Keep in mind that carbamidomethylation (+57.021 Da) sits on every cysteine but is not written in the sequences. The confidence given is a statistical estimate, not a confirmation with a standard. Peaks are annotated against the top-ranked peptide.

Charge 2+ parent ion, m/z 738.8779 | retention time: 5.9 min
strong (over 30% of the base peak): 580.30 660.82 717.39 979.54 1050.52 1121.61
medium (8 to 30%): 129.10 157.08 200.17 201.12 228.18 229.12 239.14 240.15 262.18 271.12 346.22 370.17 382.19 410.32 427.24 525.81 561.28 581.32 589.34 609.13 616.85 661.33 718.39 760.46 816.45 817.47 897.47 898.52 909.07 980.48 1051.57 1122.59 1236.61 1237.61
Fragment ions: 129.10 a2 | 157.08 b2 | 200.17 a3 | 228.18 b3 | 271.12 y3-H2O | 346.22 y4 | 410.32 b5-NH3 | 427.24 b5 | 525.81 y10++ | 561.28 y11++ | 580.30 y6 | 581.32 y6 isotope | 660.82 y13++ | 661.33 b7 | 717.39 y7 | 718.39 y7 isotope | 760.46 b8 | 816.45 y8 | 817.47 y8 isotope | 897.47 b9 | 898.52 b9 isotope | 979.54 y9 | 980.48 y9 isotope | 1050.52 y10 | 1051.57 y10 isotope | 1121.61 y11 | 1122.59 y11 isotope
Possible identities:
#1 GVAQAAYVHPHGGGR - 0.99
Modifications: none
Molecular formula: C64H97N23O18
Monoisotopic mass: 1475.7382 Da
Matched intensity: 83%
Protein's organism: Nitrosopumilus maritimus
Observed mass: 1475.741 Da

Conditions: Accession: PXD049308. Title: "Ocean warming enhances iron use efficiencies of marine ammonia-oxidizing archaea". Biological source: Nitrosopumilus maritimus SCM1. The sample: strain: SCM1; material: whole cells; medium: trace metal clean medium with 1 mM ammonia. Protein digestion was performed with trypsin. The spectra were recorded on Orbitrap Fusion. MS2 resolution: low (0.5 m/z tolerance).